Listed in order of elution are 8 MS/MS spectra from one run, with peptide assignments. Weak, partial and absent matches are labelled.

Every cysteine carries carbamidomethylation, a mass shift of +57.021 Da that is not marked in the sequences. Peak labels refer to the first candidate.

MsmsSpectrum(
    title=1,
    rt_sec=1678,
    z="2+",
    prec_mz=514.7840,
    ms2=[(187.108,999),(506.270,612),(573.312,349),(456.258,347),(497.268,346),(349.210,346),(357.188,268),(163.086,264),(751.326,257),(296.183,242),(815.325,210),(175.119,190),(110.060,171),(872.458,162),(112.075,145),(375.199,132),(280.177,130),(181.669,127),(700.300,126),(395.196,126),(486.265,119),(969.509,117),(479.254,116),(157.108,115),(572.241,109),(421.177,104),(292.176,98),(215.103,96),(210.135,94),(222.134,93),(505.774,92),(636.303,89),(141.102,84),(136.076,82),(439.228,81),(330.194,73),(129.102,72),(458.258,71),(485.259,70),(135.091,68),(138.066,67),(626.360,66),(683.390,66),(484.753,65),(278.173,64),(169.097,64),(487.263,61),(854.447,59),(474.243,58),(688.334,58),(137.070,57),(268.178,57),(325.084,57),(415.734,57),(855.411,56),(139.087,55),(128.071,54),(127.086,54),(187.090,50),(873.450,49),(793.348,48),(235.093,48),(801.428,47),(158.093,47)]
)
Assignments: 175.119 -> y_1 +R, 474.243 -> y_5, 573.312 -> y_6 +V, 688.334 -> y_7 +D, 801.428 -> y_8 +L, 872.458 -> y_9 +A, 456.258 -> b_4, 626.360 -> b_6 +VA, 683.390 -> b_7 +G, 854.447 -> b_9 +NG, 157.108 -> y_1-H2O, 158.093 -> y_1-NH3, 210.135 -> b_2-H2O, 439.228 -> b_4-NH3, 505.774 -> prec-H2O^2, 506.270 -> prec-NH3^2
Candidate: RALDVAGNGR (0.99)

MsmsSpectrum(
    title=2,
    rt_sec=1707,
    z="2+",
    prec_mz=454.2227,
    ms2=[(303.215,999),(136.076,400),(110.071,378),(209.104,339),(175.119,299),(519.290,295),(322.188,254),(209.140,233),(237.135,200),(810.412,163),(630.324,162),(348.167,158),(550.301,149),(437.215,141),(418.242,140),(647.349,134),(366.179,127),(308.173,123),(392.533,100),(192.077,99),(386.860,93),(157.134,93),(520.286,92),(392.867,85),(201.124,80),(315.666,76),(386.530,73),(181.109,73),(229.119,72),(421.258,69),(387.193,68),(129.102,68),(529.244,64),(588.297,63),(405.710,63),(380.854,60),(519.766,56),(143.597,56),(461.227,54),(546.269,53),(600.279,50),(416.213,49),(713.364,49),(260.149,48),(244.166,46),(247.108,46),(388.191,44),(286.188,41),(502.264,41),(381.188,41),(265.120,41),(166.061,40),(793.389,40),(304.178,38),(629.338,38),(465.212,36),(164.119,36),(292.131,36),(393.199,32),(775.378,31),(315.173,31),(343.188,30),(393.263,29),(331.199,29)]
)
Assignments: 244.166 -> y_2 +PK, 331.199 -> y_3 +S, 129.102 -> y_1-H2O, 600.279 -> b_6-CH4SO
Candidate: M[Oxidation]CAVVSPK (0.90)

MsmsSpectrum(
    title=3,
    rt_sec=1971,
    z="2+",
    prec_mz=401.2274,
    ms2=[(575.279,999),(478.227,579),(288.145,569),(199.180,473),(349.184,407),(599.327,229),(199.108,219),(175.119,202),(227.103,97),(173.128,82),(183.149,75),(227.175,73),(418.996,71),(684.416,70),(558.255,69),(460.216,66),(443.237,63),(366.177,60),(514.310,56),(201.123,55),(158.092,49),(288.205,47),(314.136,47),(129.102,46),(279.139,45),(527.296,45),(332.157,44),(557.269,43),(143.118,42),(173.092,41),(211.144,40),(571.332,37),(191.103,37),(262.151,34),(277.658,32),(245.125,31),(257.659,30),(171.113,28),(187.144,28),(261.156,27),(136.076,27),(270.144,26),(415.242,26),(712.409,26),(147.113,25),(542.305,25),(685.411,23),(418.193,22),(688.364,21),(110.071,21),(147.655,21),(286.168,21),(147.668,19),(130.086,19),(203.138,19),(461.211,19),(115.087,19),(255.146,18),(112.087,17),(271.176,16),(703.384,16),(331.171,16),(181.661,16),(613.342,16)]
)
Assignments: 175.119 -> y_1 +R, 262.151 -> y_2 +S, 349.184 -> y_3 +S, 478.227 -> y_4 +E, 575.279 -> y_5 +P, 288.145 -> y_5^2, 688.364 -> y_6 +L, 227.175 -> b_2 +LL, 158.092 -> y_1-NH3, 245.125 -> y_2-NH3, 331.171 -> y_3-H2O, 332.157 -> y_3-NH3, 460.216 -> y_4-H2O, 557.269 -> y_5-H2O, 558.255 -> y_5-NH3, 279.139 -> y_5-H2O^2, 199.180 -> a_2, 183.149 -> internal LP-CO, 199.108 -> internal PE-CO, 211.144 -> internal LP, 227.103 -> internal PE, 314.136 -> internal PES, 112.087 -> R-NH3 immonium
Candidate: LLPESSR (0.99)

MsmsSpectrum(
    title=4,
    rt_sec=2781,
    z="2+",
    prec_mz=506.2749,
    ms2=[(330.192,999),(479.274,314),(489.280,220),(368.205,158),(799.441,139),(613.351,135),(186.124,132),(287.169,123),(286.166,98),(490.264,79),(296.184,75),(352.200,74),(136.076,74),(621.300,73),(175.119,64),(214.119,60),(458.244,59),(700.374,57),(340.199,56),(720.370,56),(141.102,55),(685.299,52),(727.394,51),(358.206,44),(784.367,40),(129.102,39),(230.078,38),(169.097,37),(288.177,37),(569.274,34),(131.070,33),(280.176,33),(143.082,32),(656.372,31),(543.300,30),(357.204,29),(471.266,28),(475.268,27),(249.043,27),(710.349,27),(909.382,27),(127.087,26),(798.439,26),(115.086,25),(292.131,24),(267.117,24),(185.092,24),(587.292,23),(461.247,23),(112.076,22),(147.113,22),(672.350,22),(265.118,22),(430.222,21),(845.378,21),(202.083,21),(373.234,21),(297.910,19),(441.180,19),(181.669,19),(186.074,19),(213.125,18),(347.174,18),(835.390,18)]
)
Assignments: 175.119 -> y_1 +R, 613.351 -> y_5, 727.394 -> y_6 +N, 798.439 -> y_7 +A, 143.082 -> b_2 +AA, 214.119 -> b_3 +A, 115.086 -> a_2, 186.124 -> a_3
Candidate: AAAANPPMIR (0.90)

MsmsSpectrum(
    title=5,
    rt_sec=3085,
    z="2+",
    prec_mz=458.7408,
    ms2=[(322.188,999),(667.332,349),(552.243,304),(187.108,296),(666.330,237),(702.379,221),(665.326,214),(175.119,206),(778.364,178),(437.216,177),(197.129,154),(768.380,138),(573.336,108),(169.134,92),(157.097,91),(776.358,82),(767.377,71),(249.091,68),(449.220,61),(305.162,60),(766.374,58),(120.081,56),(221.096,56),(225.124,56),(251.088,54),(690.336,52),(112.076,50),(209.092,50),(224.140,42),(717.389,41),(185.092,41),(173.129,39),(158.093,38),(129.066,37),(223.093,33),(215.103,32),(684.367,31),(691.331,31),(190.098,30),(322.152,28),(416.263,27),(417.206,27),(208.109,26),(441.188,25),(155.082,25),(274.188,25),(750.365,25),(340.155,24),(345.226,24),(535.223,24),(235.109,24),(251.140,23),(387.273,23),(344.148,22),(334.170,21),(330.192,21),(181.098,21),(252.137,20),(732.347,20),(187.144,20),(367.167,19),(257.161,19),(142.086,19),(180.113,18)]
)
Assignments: 175.119 -> y_1 +R, 274.188 -> y_2 +V, 387.273 -> y_3 +I, 573.336 -> y_5 +DA, 702.379 -> y_6 +E, 215.103 -> b_2 +DV, 344.148 -> b_3 +E, 158.093 -> y_1-NH3, 257.161 -> y_2-NH3, 684.367 -> y_6-H2O, 187.108 -> a_2
Candidate: DVEDAIVR (0.99)

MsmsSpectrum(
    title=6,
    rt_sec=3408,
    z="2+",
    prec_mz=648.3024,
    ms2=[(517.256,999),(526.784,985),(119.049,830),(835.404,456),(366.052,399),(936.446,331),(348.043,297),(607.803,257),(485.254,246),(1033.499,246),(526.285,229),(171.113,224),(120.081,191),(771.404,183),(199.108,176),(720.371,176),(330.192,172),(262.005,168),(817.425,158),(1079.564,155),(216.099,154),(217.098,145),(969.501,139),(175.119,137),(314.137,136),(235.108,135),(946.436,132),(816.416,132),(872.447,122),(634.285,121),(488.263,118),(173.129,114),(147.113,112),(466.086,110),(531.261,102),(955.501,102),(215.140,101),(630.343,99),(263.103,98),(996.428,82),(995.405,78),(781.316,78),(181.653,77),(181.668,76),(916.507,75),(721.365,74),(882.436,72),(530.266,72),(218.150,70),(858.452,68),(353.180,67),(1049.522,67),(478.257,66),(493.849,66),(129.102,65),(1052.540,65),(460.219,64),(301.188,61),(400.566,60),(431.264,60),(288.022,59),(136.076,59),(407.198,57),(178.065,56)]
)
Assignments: 147.113 -> y_1 +K, 218.150 -> y_2 +A, 431.264 -> y_5 +AAA, 720.371 -> y_8 +AAM[Oxidation], 835.404 -> y_9 +D, 936.446 -> y_10 +T, 1033.499 -> y_11 +P, 517.256 -> y_11^2, 263.103 -> b_2 +FD, 129.102 -> y_1-H2O, 771.404 -> y_9-CH4SO, 872.447 -> y_10-CH4SO, 460.219 -> y_10-NH3^2, 969.501 -> y_11-CH4SO, 485.254 -> y_11-CH4SO^2, 235.108 -> a_2, 314.137 -> internal DPT, 120.081 -> F immonium
Candidate: FDPTDAAM[Oxidation]AAAAK (0.99)

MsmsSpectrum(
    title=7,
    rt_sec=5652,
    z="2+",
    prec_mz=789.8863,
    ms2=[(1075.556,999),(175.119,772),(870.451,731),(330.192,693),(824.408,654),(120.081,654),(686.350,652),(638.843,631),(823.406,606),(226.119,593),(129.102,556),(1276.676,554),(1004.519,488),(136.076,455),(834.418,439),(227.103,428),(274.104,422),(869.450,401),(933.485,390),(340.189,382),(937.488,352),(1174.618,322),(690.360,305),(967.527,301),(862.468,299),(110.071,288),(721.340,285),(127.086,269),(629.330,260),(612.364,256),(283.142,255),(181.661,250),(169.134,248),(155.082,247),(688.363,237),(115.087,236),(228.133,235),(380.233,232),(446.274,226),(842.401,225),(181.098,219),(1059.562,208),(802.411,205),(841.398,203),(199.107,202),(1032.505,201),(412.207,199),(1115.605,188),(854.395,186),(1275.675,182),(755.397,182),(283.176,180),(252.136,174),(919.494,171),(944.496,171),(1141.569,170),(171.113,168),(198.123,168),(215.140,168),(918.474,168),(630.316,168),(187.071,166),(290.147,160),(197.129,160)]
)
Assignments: 175.119 -> y_1 +R, 446.274 -> y_4 +GLT, 834.418 -> y_7 +MQE, 933.485 -> y_8 +V, 1004.519 -> y_9 +A, 1075.556 -> y_10 +A, 1174.618 -> y_11 +V, 274.104 -> b_3 +SGE, 686.350 -> y_6-NH3
Candidate: SGEMVAAVMQEGLTR (0.99)

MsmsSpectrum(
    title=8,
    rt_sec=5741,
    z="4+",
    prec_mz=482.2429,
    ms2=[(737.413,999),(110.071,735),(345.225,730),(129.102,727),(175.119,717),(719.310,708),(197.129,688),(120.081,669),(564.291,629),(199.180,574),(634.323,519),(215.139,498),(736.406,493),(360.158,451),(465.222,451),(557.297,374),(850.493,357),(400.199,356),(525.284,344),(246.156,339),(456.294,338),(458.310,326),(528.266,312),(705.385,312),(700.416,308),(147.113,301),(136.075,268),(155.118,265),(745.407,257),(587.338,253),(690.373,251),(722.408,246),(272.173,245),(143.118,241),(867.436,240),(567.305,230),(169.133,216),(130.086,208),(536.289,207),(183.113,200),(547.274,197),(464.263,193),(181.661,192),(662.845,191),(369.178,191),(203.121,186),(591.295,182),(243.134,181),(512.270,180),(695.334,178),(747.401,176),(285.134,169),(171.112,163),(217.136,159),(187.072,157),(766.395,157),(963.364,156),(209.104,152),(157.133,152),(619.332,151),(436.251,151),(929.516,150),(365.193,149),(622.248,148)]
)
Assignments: 147.113 -> y_1 +K, 528.266 -> y_4 +PM[Oxidation]H, 209.104 -> b_2 +AH, 465.222 -> b_5 +GAQ, 564.291 -> b_6 +V, 695.334 -> b_7 +M, 129.102 -> y_1-H2O, 130.086 -> y_1-NH3, 464.263 -> y_4-CH4SO, 110.071 -> H immonium
Candidate: AHGAQVMIEGPGHIPM[Oxidation]HK (0.80); or AHGAQVM[Oxidation]IEGPGHIPMHK (0.10)

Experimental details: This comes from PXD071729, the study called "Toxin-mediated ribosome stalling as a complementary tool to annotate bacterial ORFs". Organism(s): Mycobacterium tuberculosis H37Rv. Proteins were cut into peptides with trypsin. The spectra were recorded on Orbitrap Eclipse.